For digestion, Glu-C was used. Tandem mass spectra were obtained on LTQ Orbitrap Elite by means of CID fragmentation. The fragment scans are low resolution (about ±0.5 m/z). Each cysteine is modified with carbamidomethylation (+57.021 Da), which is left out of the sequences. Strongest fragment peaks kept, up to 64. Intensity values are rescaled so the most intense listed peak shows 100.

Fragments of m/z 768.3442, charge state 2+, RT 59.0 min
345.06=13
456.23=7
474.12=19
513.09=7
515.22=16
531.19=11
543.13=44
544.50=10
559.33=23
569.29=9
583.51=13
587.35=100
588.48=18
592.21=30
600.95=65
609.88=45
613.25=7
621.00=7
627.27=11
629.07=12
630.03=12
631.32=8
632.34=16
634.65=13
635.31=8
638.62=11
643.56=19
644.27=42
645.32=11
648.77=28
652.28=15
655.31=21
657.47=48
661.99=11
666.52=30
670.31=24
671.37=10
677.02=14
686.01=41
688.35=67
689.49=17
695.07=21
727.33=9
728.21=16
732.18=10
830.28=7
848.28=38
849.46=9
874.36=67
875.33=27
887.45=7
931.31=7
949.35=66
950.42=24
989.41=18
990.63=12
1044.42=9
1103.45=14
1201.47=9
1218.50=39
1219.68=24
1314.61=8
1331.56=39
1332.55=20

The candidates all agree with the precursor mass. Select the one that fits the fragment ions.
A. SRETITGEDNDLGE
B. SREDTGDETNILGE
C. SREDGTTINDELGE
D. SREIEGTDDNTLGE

Option: A; peptide: SRETITGEDNDLGE. The matched b and y ions number 14 for A, 5 for B, 5 for C and 7 for D.

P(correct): 0.99
Fragment matches: b4-H2O = 456.23, b4 = 474.12, a5 = 559.33, b5-H2O = 569.29, b5 = 587.35, b5 iso1 = 588.48, b11(2+) = 609.88, y6-H2O = 644.27, y6-H2O iso1 = 645.32, b6-H2O = 670.31, b6 = 688.35, b6 iso1 = 689.49, b7-H2O = 727.33, y8-H2O = 830.28, y8 = 848.28, y8 iso1 = 849.46, b8 = 874.36, b8 iso1 = 875.33, y9-H2O = 931.31, y9 = 949.35, y9 iso1 = 950.42, b9 = 989.41, y10-H2O = 1044.42, b10 = 1103.45, b11-NH3 = 1201.47, b11 = 1218.50, b11 iso1 = 1219.68, b12-NH3 = 1314.61, b12 = 1331.56, b12 iso1 = 1332.55